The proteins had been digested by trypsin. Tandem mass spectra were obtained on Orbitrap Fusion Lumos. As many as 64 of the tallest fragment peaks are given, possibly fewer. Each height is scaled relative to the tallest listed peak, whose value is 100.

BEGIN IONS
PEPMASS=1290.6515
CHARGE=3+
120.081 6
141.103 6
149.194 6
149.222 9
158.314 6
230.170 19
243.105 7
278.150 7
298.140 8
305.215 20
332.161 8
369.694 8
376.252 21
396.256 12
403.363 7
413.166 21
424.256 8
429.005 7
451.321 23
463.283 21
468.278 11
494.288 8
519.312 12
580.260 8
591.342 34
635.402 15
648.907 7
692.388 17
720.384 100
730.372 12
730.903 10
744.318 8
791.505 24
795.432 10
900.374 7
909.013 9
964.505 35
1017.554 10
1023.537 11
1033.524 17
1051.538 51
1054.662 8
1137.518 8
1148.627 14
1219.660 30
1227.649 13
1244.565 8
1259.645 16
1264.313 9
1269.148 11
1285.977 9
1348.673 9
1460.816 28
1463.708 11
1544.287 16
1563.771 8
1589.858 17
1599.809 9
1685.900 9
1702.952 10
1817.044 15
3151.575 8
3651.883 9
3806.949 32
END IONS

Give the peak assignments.
y1 +K(+304.21) 451.321, y3 +PS 635.402, y4 +R 791.505, y4(2+) 396.256, y7 +NQD 1148.627, y8 +A 1219.660, y11 +GLA 1460.816, y11(2+) 730.903, y12 +E 1589.858, y12(2+) 795.432, y13 +L 1702.952, b1 +(+304.21)-A 376.252, b2 +S 463.283, b3 +Q 591.342, b4 +E 720.384, b6 +PF 964.505, b7 +S 1051.538, b10 +PAE 1348.673, b11 +D 1463.708, y6-NH3 1017.554, y13-NH3 1685.900, b7-H2O 1033.524, a4 692.388, a7 1023.537, internal PAE 298.140, internal PFS 332.161, internal PAED 413.166, imm. F 120.081, whole tag 305.215

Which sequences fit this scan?
- (+304.21)-ASQEPFSPAEDVM(+15.99)ETDLLEGLAANQDRPSK(+304.21) - 99%

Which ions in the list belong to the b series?
b1, b2, b3, b4, b6, b7, b10 and b11.

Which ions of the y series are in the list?
y1, y3, y4, y7, y8, y11, y12 and y13.

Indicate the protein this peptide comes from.
TP53-binding protein 1 (Tp53bp1, P70399), residues 1109 to 1138; number of other genes with the same peptide: 1.